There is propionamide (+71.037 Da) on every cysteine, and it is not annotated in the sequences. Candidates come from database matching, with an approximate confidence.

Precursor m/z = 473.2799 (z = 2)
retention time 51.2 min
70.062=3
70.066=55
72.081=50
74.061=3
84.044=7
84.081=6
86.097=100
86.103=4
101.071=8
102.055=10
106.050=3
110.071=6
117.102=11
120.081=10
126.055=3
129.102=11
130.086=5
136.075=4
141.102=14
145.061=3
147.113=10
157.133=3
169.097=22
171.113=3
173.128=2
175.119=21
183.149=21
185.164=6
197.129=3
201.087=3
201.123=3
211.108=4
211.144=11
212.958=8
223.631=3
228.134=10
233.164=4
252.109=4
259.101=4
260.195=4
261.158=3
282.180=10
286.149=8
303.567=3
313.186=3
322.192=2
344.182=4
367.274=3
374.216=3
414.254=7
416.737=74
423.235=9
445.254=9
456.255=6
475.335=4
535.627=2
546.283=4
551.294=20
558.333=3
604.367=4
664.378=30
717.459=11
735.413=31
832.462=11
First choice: LPALQTFR - 0.99
Elemental formula: C44H72N12O11
Backbone bonds with an ion: 6 of 7
From protein: Small ribosomal subunit protein mS39 (PTCD3, Q2KI62)
Position in protein: 354-361
Species: Bos taurus
Precursor neutral mass: 944.545 Da
Fragment matches: 86.10: Imm-L/I, 416.74: y7++, 70.07: Imm-P, 735.41: y6, 664.38: y5, 169.10: PA internal, 175.12: y1, 183.15: a2, 551.29: y4, 141.10: PA-CO internal, 832.46: y7, 211.14: b2, 120.08: Imm-F, 282.18: b3, 423.24: y3, 101.07: Imm-Q, 84.04: Imm-Q-NH3, 313.19: ALQ internal, 74.06: Imm-T

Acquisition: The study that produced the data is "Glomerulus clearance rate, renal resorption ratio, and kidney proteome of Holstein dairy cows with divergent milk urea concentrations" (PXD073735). Sampled organism(s): Bos taurus. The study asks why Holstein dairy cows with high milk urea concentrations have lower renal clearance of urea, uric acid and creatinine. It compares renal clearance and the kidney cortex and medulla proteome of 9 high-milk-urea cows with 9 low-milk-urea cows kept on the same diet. Conditions of this sample: strain: German Holstein; material: kidney cortex and medulla; medium: total mixed ration, 15% crude protein. The sample was digested using trypsin. The mass spectrometer was Q Exactive HF.